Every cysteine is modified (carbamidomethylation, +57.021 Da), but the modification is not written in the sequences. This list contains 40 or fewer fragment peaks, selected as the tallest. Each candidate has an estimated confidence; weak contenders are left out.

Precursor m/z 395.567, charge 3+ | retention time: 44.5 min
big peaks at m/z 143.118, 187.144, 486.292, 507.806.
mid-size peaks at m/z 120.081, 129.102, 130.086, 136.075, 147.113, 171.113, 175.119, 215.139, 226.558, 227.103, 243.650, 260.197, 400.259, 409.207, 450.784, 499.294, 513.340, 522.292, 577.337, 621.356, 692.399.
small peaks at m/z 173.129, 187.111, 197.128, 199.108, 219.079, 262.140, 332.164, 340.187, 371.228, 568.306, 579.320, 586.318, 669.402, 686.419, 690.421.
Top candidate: AKDLASLPEIK
Probability: 0.99
Modified residues: none; Elemental formula: C53H93N13O17; Calculated monoisotopic mass: 1183.6812 Da; Intensity explained: 27%; Taxon: Fervidobacterium pennivorans; Residues whose order the peaks leave open: A1-S6, P8-E9
Explained peaks: 147.113 -> y1+; 260.197 -> y2+; 486.292 -> y4+; 243.650 -> y4++; 586.318 -> b6+; 129.102 -> y1-H2O+; 130.086 -> y1-NH3+; 371.228 -> y3-H2O+; 568.306 -> b6-H2O+; 340.187 -> int LPE

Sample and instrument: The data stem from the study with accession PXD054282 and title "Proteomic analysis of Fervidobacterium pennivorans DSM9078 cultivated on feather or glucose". The sample originates from Fervidobacterium pennivorans DSM 9078. Recorded for this sample: strain: DSM 9078; genome: CP003260. The protein sample was treated with trypsin for digestion. Data acquired on Orbitrap Exploris 480.